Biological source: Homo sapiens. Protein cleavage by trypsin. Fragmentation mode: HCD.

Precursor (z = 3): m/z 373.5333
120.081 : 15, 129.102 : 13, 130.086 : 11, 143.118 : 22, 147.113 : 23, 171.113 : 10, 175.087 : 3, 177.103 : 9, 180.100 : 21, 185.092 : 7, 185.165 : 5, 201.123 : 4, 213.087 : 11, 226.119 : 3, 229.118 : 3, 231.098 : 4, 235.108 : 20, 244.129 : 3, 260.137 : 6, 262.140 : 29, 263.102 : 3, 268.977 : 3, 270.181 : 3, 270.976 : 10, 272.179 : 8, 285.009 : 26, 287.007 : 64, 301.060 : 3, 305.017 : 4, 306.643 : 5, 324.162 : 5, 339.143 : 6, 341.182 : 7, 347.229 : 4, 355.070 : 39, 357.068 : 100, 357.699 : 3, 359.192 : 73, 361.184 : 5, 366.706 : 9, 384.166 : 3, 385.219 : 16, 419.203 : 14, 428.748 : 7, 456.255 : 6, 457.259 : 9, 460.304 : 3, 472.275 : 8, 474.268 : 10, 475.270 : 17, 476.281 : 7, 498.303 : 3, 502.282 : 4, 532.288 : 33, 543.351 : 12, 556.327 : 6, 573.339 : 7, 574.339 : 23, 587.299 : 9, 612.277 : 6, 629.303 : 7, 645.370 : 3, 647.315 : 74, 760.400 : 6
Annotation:
147.113 → y1
262.140 → y2
359.192 → y3
180.100 → y3++
472.275 → y4
587.299 → y5
428.748 → y7++
502.282 → y8++
263.102 → b2
419.203 → b3
532.288 → b4
647.315 → b5
324.162 → b5++
760.400 → b6
129.102 → y1-H2O
130.086 → y1-NH3
244.129 → y2-H2O
341.182 → y3-H2O
629.303 → b5-H2O
235.108 → a2
185.092 → int(PD-CO)
201.123 → int(IN(+0.98)-CO)
213.087 → int(PD)
229.118 → int(IN(+0.98))
385.219 → int(RIN(+0.98))
498.303 → int(RIN(+0.98)L)
120.081 → imm F
Best candidate: DFRIN(+0.98)LPDK
Match probability: 0.99
Formula: C50H79N13O16; Theoretical neutral mass: 1117.5768 Da; Matched intensity: 48%; Cleavages seen: 8 of 8; Source protein: Transmembrane protein 51 (TMEM51, Q9NW97); Location: 215-223; Measured neutral mass: 1117.578 Da; Residues the ladder does not order: none